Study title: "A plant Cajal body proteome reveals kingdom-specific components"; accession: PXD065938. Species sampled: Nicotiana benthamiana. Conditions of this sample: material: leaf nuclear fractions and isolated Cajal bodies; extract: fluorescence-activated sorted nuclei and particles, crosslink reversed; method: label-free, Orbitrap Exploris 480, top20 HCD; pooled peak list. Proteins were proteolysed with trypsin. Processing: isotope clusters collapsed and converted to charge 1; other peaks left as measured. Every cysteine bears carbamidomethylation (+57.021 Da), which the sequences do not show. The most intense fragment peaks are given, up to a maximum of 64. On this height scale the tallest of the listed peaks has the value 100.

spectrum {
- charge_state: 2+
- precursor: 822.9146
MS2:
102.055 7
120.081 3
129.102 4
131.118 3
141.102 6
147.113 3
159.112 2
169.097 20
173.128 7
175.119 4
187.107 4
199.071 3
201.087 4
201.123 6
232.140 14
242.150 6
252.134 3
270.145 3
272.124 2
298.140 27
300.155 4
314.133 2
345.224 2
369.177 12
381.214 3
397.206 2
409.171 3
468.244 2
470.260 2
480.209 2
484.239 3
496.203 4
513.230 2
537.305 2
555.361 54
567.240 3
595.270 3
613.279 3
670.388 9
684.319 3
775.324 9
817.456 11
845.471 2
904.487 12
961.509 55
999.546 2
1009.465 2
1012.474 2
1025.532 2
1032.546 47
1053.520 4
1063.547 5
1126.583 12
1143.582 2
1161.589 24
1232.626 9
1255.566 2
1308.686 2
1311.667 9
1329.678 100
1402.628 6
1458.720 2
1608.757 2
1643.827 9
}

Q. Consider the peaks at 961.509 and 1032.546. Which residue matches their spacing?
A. Gap of 71.037 observed, consistent with residue mass 71.037 for alanine (A).

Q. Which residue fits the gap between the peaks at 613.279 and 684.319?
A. gap=71.040; residue=alanine (A); residue mass=71.037

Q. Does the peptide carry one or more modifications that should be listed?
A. Negative.

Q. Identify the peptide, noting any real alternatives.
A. VSEPAEAGSFDPLIGR
Estimated probability: 99%

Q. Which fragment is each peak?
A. 175.12 [y1]; 232.14 [y2]; 345.22 [y3]; 555.36 [y5]; 670.39 [y6]; 817.46 [y7]; 904.49 [y8]; 961.51 [y9]; 1032.55 [y10]; 1161.59 [y11]; 1232.63 [y12]; 1329.68 [y13]; 1458.72 [y14]; 187.11 [b2]; 484.24 [b5]; 613.28 [b6]; 684.32 [b7]; 1143.58 [y11-H2O]; 1311.67 [y13-H2O]; 169.10 [b2-H2O]; 298.14 [b3-H2O]; 595.27 [b6-H2O]; 159.11 [a2]; 201.09 [int AE]; 272.12 [int AEA]; 314.13 [int SEP]; 369.18 [int PAEA]; 513.23 [int PAEAGS]; 102.06 [E immonium]; 120.08 [F immonium]

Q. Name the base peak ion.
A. You are looking at y13 at m/z 1329.678, which corresponds to the last 13 residues (PAEAGSFDPLIGR), charge 1+.